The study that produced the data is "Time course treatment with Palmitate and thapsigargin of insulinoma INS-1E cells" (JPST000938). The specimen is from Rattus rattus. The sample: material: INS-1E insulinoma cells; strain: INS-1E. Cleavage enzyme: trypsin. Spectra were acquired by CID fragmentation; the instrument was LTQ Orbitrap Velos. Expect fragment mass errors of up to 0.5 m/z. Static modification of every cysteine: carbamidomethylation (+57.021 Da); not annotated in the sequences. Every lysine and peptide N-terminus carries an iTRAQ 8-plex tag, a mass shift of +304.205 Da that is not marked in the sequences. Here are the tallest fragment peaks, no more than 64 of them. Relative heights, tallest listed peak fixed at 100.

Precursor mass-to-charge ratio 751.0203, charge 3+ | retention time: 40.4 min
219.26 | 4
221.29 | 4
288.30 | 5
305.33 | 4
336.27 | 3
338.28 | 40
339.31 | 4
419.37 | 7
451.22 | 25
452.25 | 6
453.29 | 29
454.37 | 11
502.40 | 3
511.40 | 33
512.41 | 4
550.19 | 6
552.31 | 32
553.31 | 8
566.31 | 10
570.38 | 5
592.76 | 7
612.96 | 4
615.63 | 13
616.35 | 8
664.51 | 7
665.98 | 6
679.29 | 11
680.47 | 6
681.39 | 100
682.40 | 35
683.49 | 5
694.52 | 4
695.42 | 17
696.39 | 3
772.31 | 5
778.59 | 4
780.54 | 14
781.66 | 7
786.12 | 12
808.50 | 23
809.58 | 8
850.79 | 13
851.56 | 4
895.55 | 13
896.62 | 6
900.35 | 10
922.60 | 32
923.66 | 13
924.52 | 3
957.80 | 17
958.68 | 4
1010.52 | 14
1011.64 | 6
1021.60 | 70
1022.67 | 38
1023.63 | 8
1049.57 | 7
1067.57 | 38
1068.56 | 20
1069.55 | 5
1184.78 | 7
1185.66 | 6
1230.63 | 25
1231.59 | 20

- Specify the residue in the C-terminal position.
  The residue is arginine (R).

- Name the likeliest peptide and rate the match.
  NM[Oxidation]ELNVYGDDVEVDYR - firm

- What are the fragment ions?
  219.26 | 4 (none)
221.29 | 4 (none)
288.30 | 5 (none)
305.33 | 4 (none)
336.27 | 3 (none)
338.28 | 40 (y2)
339.31 | 4 (none)
419.37 | 7 (b1)
451.22 | 25 (none)
452.25 | 6 (none)
453.29 | 29 (y3)
454.37 | 11 (y3 isotope)
502.40 | 3 (none)
511.40 | 33 (b6(2+))
512.41 | 4 (none)
550.19 | 6 (none)
552.31 | 32 (y4)
553.31 | 8 (y4 isotope)
566.31 | 10 (b2)
570.38 | 5 (none)
592.76 | 7 (none)
612.96 | 4 (none)
615.63 | 13 (y10(2+))
616.35 | 8 (none)
664.51 | 7 (none)
665.98 | 6 (none)
679.29 | 11 (b9(2+))
680.47 | 6 (none)
681.39 | 100 (y5)
682.40 | 35 (y5 isotope)
683.49 | 5 (none)
694.52 | 4 (none)
695.42 | 17 (b3)
696.39 | 3 (b3 isotope)
772.31 | 5 (none)
778.59 | 4 (none)
780.54 | 14 (y6 or a4)
781.66 | 7 (none)
786.12 | 12 (b11(2+))
808.50 | 23 (b4)
809.58 | 8 (b4 isotope)
850.79 | 13 (b12(2+))
851.56 | 4 (none)
895.55 | 13 (y7)
896.62 | 6 (y7 isotope)
900.35 | 10 (b13(2+))
922.60 | 32 (b5)
923.66 | 13 (b5 isotope)
924.52 | 3 (none)
957.80 | 17 (b14(2+))
958.68 | 4 (none)
1010.52 | 14 (y8)
1011.64 | 6 (y8 isotope)
1021.60 | 70 (b6)
1022.67 | 38 (b6 isotope)
1023.63 | 8 (none)
1049.57 | 7 (y9-H2O)
1067.57 | 38 (y9)
1068.56 | 20 (y9 isotope)
1069.55 | 5 (none)
1184.78 | 7 (b7)
1185.66 | 6 (none)
1230.63 | 25 (y10)
1231.59 | 20 (y10 isotope)

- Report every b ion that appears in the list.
  b1, b2, b3, b4, b5, b6, b7, b9, b11, b12, b13 and b14.